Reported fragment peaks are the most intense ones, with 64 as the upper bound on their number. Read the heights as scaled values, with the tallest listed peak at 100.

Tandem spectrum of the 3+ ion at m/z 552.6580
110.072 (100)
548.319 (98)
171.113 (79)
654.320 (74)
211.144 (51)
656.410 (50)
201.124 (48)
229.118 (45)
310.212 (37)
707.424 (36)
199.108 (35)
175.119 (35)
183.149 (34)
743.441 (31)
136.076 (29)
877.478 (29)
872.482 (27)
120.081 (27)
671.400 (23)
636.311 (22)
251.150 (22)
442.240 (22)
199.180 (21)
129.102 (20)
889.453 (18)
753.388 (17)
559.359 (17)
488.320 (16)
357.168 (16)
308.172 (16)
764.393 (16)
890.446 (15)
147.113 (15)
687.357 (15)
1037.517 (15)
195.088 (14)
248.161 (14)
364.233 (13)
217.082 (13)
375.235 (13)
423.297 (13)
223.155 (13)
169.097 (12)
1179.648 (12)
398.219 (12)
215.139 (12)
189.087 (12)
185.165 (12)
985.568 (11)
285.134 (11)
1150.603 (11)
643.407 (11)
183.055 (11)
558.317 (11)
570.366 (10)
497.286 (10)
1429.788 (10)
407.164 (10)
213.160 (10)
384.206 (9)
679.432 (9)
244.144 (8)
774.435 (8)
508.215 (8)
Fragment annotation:
  175.119 y1 +R
  375.235 y3 +LS
  488.320 y4 +I
  559.359 y5 +A
  656.410 y6 +P
  743.441 y7 +S
  872.482 y8 +E
  985.568 y9 +L
  1179.648 y11 +GH
  1429.788 y13 +HL
  364.233 b3 +LLH
  671.400 b6 +LGH
  244.144 y2-H2O
  199.180 a2
  643.407 a6
  308.172 int. HLG
  110.072 immonium H
Best match: LLHLGHLESPAILSR
Chance of being right: 0.50
Also possible: LIHLGHLESPAILSR (prob. 0.45)
I/L variants: identical fragment masses.
Neutral mass: 1654.952 Da

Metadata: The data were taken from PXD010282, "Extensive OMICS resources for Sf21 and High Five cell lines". The study's record names Spodoptera frugiperda and Trichoplusia ni. Conditions of this sample: strain: Sf21; material: cells; extract: tryptic peptides, high pH reversed-phase prefractionated; method: MaxQuant Andromeda peak list, HCD FTMS. The peptides come from proteins digested with trypsin. Fragment peaks have been charge-reduced to 1+ wherever their charge could be determined.